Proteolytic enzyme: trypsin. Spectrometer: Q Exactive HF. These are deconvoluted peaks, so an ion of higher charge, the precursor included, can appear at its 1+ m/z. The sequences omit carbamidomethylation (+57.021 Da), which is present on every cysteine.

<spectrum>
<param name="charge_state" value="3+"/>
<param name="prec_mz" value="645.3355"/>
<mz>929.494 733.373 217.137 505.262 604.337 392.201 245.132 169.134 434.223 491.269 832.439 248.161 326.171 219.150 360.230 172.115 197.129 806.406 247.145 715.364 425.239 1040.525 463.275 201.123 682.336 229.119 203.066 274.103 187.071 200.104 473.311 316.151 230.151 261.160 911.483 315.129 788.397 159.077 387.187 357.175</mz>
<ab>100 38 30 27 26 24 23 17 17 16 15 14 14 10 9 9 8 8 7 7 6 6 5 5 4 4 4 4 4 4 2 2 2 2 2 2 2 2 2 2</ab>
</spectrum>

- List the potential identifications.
  MLFVLSDAQPVEVAGETK
ID confidence: secure, 99%

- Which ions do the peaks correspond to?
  {"159.077": "int(DA-CO)", "169.134": "int(PV-CO)", "187.071": "int(DA)", "197.129": "int(PV)", "200.104": "int(AQ)", "201.123": "int(LS)", "203.066": "int(SD)", "217.137": "a2", "219.150": "int(FV-CO)", "229.119": "int(VE)", "230.151": "y2-H2O", "245.132": "b2", "247.145": "int(FV)", "248.161": "y2", "261.160": "int(LF)", "274.103": "int(SDA)", "315.129": "int(DAQ)", "316.151": "int(LSD)", "326.171": "int(PVE)", "357.175": "int(EVAG)", "360.230": "int(LFV)", "387.187": "int(LSDA)", "392.201": "b3", "425.239": "int(PVEV)", "434.223": "y4", "463.275": "a4", "473.311": "int(LFVL)", "491.269": "b4", "505.262": "y5", "604.337": "y6", "715.364": "y7-H2O", "733.373": "y7", "788.397": "b7-H2O", "806.406": "b7", "832.439": "y8", "911.483": "y9-H2O", "929.494": "y9", "1040.525": "y10-NH3"}